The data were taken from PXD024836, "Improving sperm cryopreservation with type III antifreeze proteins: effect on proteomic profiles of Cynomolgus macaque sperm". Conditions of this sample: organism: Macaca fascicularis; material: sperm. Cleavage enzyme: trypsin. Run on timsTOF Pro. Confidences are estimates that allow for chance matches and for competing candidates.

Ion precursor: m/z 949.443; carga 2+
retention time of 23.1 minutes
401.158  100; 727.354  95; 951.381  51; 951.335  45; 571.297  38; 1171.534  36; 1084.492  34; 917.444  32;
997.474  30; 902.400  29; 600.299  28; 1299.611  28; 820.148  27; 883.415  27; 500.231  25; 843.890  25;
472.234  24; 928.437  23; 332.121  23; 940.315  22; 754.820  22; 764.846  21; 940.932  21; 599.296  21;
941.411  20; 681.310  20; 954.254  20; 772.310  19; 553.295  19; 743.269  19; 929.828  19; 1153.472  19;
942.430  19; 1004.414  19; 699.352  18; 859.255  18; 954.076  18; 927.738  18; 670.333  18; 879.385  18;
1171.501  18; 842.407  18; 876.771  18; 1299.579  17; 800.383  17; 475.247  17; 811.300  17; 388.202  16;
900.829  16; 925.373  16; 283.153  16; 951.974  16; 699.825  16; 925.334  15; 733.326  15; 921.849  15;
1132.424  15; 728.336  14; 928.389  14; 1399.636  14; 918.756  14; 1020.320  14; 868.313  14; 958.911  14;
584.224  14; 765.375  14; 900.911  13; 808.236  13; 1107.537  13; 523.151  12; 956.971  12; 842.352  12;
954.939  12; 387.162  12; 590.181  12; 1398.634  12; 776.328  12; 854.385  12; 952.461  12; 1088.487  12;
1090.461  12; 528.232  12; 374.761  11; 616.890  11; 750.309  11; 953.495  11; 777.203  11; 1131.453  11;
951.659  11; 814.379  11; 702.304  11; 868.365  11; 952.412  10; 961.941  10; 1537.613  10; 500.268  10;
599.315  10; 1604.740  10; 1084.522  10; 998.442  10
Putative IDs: {"VN(+0.98)GEVVQSSNTNQM(+15.99)VFK": "moderate, 75%"}
Neutral mass: 1896.871 Da
Peak labels:
y8: 997.47
y9: 1084.52
y10: 1171.53
y11: 1299.61
y12: 1398.63
y12^2: 699.83
y15^2: 842.41
b4: 401.16
b5: 500.23
b6: 599.30
b7: 727.35
b8: 814.38
b15: 1604.74
y6-NH3: 765.38
y10-CH4SO: 1107.54
b9-H2O: 883.42
b10-NH3: 998.44
a5: 472.23
p-CH4SO^2: 917.44
p-NH3^2: 940.93
y12+i: 1399.64